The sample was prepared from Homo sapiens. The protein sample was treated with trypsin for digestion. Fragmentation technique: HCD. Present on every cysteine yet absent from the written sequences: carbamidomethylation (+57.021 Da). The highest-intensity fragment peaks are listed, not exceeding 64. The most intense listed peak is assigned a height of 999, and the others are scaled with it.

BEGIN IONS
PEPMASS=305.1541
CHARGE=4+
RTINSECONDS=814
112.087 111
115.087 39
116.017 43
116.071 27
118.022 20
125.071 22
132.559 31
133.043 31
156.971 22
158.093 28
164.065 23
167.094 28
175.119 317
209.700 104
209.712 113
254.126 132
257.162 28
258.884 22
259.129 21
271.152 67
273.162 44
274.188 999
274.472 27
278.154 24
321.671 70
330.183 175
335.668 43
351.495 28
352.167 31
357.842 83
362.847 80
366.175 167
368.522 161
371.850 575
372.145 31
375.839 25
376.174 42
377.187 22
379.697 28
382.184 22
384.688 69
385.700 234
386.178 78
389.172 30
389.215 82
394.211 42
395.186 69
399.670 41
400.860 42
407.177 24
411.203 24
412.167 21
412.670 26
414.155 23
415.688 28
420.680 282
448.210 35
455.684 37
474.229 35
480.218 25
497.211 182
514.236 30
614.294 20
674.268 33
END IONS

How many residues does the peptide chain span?
The peptide has 9 residues.

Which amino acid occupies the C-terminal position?
It is arginine (R).

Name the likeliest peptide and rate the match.
NRCQNRDVR, very high, 99%

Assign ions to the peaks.
m/z 175.119: y1
m/z 274.188: y2
m/z 389.215: y3
m/z 273.162: y4++
m/z 330.183: y5++
m/z 394.211: y6++
m/z 474.229: y7++
m/z 368.522: y8+++
m/z 271.152: b2
m/z 158.093: y1-NH3
m/z 257.162: y2-NH3
m/z 321.671: y5-NH3++
m/z 385.700: y6-NH3++
m/z 254.126: b2-NH3
m/z 414.155: b3-NH3
m/z 386.178: NRD internal
m/z 514.236: QNRD internal
m/z 112.087: imm R-NH3
m/z 133.043: imm C(cam)

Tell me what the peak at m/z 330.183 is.
The ion observed at m/z 330.183 is y5++. It represents the last 5 residues (NRDVR), charge 2+.